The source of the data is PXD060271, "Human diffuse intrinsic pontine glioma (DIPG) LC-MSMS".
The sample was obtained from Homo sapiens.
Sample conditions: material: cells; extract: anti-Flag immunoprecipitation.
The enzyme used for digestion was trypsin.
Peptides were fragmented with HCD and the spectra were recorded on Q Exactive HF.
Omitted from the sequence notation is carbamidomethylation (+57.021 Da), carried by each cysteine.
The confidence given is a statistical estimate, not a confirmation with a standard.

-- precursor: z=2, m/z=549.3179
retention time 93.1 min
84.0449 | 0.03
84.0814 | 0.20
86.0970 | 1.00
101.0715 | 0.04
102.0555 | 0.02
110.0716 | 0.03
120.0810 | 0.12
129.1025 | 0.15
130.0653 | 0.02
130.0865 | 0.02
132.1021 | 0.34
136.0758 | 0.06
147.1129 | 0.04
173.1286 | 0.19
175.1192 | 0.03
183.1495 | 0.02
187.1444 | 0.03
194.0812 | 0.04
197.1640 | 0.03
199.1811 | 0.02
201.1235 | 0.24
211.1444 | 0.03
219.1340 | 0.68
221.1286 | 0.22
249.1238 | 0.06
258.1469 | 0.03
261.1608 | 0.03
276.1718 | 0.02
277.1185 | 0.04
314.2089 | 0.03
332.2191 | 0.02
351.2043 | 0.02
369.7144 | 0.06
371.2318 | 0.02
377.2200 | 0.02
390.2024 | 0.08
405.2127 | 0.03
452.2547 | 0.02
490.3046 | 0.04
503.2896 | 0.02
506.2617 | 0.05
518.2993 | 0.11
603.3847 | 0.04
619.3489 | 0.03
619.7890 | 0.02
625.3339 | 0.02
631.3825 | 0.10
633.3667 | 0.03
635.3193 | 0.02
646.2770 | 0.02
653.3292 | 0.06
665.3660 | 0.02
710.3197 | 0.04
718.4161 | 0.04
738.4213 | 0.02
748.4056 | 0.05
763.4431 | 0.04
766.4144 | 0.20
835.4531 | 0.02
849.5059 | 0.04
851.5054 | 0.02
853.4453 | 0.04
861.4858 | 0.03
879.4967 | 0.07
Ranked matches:
1. TFKEFLLSL 99%
Modified residues: none
Monoisotopic mass: 1096.6168 Da
Share of listed intensity explained: 74%
Bonds covered: 7 of 8
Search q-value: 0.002
Protein match: Serrate RNA effector molecule homolog (SRRT, Q9BXP5)
Protein's organism: Homo sapiens
Order taken from the database: T1-F2
Peaks accounted for:
84.0449 | 0.03 imm(E-H2O)
84.0814 | 0.20 imm(K-NH3)
86.0970 | 1.00 imm(L/I)
101.0715 | 0.04 ?
102.0555 | 0.02 imm(E)
110.0716 | 0.03 ?
120.0810 | 0.12 imm(F)
129.1025 | 0.15 ?
130.0653 | 0.02 ?
130.0865 | 0.02 ?
132.1021 | 0.34 y_1
136.0758 | 0.06 ?
147.1129 | 0.04 ?
173.1286 | 0.19 ?
175.1192 | 0.03 ?
183.1495 | 0.02 ?
187.1444 | 0.03 ?
194.0812 | 0.04 ?
197.1640 | 0.03 ?
199.1811 | 0.02 ?
201.1235 | 0.24 y_2-H2O
211.1444 | 0.03 ?
219.1340 | 0.68 y_2
221.1286 | 0.22 a_2
249.1238 | 0.06 b_2
258.1469 | 0.03 internal-KE
261.1608 | 0.03 internal-FL
276.1718 | 0.02 internal-FK
277.1185 | 0.04 internal-EF
314.2089 | 0.03 y_3-H2O
332.2191 | 0.02 y_3
351.2043 | 0.02 ?
369.7144 | 0.06 ?
371.2318 | 0.02 ?
377.2200 | 0.02 b_3
390.2024 | 0.08 internal-EFL
405.2127 | 0.03 internal-FKE
452.2547 | 0.02 ?
490.3046 | 0.04 ?
503.2896 | 0.02 internal-EFLL
506.2617 | 0.05 b_4
518.2993 | 0.11 internal-KEFL
603.3847 | 0.04 ?
619.3489 | 0.03 ?
619.7890 | 0.02 ?
625.3339 | 0.02 a_5
631.3825 | 0.10 ?
633.3667 | 0.03 ?
635.3193 | 0.02 b_5-H2O
646.2770 | 0.02 ?
653.3292 | 0.06 b_5
665.3660 | 0.02 ?
710.3197 | 0.04 ?
718.4161 | 0.04 ?
738.4213 | 0.02 a_6
748.4056 | 0.05 b_6-H2O
763.4431 | 0.04 ?
766.4144 | 0.20 b_6
835.4531 | 0.02 ?
849.5059 | 0.04 y_7
851.5054 | 0.02 a_7
853.4453 | 0.04 ?
861.4858 | 0.03 b_7-H2O
879.4967 | 0.07 b_7